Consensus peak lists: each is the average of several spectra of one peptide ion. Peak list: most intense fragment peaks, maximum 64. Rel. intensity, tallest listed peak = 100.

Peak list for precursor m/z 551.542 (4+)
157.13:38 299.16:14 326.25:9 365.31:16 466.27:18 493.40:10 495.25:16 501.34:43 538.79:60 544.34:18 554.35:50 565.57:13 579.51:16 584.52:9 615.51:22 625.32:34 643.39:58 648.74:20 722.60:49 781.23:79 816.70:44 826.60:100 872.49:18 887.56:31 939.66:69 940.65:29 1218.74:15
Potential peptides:
1. PSDGGSAATQLAAHLTGIHSAIK, 0.90
Modifications: none; Calculated monoisotopic mass: 2202.1393 Da; Intensity explained: 78%; Stretches of unproven order: P1-S6, T9-Q10, A12-H14, T16-A21, I22-K23
Fragment annotation:
157.13  a2
493.40  b11++
501.34  b6
538.79  y10++ or y16-H2O+++
544.34  a7
554.35  b7-H2O
565.57  y11-H2O++
625.32  b8-H2O or b20+++
643.39  b8
648.74  b21+++
781.23  y15++
816.70  y16++
826.60  y8
872.49  b10
939.66  y9
940.65  y9 iso1
1218.74  y12

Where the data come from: The sample is from Zea mays. Fragmentation type: HCD. Fragment masses are of low resolution, good to about 0.5 m/z.